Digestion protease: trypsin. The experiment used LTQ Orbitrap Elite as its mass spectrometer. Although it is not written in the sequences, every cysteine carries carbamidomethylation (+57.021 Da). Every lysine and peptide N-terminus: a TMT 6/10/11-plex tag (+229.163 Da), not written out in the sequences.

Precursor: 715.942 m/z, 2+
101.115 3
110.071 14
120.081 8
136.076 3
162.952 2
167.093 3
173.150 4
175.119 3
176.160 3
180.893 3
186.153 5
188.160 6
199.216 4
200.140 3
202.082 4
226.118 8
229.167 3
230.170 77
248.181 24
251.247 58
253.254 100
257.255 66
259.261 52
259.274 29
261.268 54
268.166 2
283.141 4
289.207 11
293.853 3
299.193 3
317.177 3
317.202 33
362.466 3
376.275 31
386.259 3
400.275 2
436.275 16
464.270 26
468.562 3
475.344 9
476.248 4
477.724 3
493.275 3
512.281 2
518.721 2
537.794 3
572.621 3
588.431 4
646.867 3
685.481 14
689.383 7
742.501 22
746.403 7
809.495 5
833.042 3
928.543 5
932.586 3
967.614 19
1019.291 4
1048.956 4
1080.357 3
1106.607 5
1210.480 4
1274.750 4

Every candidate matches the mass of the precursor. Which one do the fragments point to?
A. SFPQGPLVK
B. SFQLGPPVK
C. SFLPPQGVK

Selected: A, SFPQGPLVK.

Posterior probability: 0.99
Peak identities: 230.170: intact tag | 317.202: b1 | 376.275: y1 | 464.270: b2 | 742.501: y5 | 967.614: y7 | 436.275: a2 | 685.481: y4 | 289.207: a1 | 475.344: y2 | 120.081: imm F | 746.403: b5 | 689.383: b4 | 283.141: internal-PQG | 588.431: y3 | 493.275: internal-PQGPL | 268.166: internal-GPL